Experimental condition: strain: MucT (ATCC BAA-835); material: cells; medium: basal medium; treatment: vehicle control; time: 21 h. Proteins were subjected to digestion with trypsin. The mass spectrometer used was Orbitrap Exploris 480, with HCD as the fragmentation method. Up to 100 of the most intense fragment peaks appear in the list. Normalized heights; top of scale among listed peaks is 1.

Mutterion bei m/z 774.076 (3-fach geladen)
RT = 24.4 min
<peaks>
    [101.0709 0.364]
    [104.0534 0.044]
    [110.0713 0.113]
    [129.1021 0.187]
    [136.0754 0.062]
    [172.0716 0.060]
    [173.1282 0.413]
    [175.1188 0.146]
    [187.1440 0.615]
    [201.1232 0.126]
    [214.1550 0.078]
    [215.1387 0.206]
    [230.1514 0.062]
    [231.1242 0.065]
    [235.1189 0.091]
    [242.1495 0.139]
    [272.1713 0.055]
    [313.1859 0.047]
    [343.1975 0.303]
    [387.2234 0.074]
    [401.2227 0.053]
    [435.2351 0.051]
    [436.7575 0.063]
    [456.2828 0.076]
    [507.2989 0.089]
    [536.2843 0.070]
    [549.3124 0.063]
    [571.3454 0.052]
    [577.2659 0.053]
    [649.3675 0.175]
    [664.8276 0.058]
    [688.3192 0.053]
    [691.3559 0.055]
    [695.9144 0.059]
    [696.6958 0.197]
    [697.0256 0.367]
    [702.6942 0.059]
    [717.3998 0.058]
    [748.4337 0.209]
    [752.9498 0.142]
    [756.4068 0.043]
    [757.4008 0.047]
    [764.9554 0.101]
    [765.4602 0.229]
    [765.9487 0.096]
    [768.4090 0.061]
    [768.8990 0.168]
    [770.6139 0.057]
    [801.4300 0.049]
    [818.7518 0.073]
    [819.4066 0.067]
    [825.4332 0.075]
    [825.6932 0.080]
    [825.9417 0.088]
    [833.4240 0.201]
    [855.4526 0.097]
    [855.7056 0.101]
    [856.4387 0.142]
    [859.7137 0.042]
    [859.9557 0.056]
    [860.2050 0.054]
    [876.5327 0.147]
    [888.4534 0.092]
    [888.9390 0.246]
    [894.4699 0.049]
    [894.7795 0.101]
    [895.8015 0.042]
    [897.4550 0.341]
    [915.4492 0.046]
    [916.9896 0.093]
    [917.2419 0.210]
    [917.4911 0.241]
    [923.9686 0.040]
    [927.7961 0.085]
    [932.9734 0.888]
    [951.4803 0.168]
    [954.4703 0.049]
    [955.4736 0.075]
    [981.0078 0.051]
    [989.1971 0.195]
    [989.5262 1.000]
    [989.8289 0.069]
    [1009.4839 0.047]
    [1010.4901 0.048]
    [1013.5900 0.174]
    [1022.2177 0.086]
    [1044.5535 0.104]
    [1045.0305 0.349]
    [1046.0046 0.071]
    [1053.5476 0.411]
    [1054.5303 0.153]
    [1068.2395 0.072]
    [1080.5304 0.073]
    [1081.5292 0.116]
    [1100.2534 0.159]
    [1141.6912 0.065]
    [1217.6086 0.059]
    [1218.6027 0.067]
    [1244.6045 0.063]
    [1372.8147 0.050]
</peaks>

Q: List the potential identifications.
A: TLQLAQECYEKHKVLTYPR
ID confidence: confident

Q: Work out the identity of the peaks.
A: 101.0709 is imm(Q) | 110.0713 is imm(H) | 136.0754 is imm(Y) | 175.1188 is y1 | 187.1440 is a2 | 214.1550 is LQ-CO internal | 215.1387 is b2 | 242.1495 is LQ internal | 272.1713 is y2 | 313.1859 is QLA internal | 343.1975 is b3 | 435.2351 is y3 | 456.2828 is b4 | 507.2989 is y8++ | 536.2843 is y4 | 571.3454 is y9++ | 649.3675 is y5 | 702.6942 is y17+++ | 717.3998 is y11++ | 748.4337 is y6 | 768.4090 is prec-NH3+++ | 768.8990 is y12++ | 833.4240 is y13++ | 876.5327 is y7 | 888.4534 is y14-H2O++ | 888.9390 is y14-NH3++ | 897.4550 is y14++ | 923.9686 is y15-H2O++ | 932.9734 is y15++ | 981.0078 is y16-NH3++ | 989.5262 is y16++ | 1013.5900 is y8 | 1045.0305 is y17-NH3++ | 1053.5476 is y17++ | 1141.6912 is y9